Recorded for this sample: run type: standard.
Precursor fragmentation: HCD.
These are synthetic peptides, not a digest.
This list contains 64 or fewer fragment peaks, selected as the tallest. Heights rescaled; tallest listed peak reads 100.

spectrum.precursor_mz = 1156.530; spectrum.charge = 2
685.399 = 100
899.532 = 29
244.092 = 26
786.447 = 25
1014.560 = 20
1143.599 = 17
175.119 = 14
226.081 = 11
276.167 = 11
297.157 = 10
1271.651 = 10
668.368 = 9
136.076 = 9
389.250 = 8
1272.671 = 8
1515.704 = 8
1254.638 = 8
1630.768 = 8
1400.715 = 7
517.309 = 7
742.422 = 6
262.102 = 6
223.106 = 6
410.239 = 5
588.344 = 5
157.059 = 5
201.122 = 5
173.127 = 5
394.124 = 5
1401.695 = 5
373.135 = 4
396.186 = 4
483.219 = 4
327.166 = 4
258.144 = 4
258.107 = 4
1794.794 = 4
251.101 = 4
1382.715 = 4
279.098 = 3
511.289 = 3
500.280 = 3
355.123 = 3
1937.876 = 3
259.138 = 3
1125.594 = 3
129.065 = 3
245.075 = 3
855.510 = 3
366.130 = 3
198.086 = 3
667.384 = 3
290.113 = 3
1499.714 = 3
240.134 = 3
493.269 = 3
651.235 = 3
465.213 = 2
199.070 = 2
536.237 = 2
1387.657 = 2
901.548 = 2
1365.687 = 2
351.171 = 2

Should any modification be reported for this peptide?
None to report.

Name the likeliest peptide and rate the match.
SSSLGSYDDEQEDLTPAQLTR (confidence 99%)

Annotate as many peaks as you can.
685.399 → y6
899.532 → y8
244.092 → b3-18
786.447 → y7
1014.560 → y9
1143.599 → y10
175.119 → y1
276.167 → y2
297.157 → int(PAQ)
1271.651 → y11
668.368 → y6-17
136.076 → imm. Y
389.250 → y3
1254.638 → y11-17
1630.768 → y14
1400.715 → y12
517.309 → y4
262.102 → b3
223.106 → int(SY-28)
410.239 → int(PAQL)
588.344 → y5
157.059 → b2-18
201.122 → int(SL)
173.127 → int(SL-28)
394.124 → int(YDD)
373.135 → int(DEQ)
258.144 → int(SLG)
258.107 → int(EQ)
251.101 → int(SY)
279.098 → int(YD)
511.289 → int(PAQLT)
500.280 → y4-17
355.123 → int(DEQ-18)
1937.876 → y17
259.138 → y2-17
1125.594 → y10-18
245.075 → int(DE)
366.130 → int(SYD)
667.384 → y6-18
240.134 → int(SLG-18)

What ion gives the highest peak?
The peak at m/z 685.399 is the ion y6, which here means the last 6 residues (PAQLTR), charge 1+.